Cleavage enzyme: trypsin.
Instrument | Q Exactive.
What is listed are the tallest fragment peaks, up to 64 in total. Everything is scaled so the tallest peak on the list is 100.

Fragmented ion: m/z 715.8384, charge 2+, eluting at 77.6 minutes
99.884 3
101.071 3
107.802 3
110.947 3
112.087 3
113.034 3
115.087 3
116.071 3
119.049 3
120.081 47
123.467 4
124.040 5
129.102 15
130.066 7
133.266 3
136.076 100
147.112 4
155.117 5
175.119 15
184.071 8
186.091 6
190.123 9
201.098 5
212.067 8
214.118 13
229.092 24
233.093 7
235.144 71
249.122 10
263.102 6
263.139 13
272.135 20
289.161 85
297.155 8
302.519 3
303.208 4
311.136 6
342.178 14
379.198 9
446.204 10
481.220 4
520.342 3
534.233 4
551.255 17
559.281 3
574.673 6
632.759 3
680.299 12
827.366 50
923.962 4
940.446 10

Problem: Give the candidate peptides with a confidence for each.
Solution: YVNNIFEFDNR
Chance of being right: 0.99

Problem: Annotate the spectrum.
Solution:
* 112.087 = immonium R-NH3
* 120.081 = immonium F
* 136.076 = immonium Y
* 175.119 = y1
* 201.098 = int(NN-CO)
* 214.118 = int(VN)
* 229.092 = int(NN)
* 235.144 = a2
* 263.102 = int(FD)
* 263.139 = b2
* 272.135 = y2-NH3
* 289.161 = y2
* 342.178 = int(NNI)
* 534.233 = y4-NH3
* 551.255 = y4
* 680.299 = y5
* 827.366 = y6
* 940.446 = y7

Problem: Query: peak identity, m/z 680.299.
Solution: The identity of the m/z 680.299 peak is y5: the last 5 residues (EFDNR), charge 1+.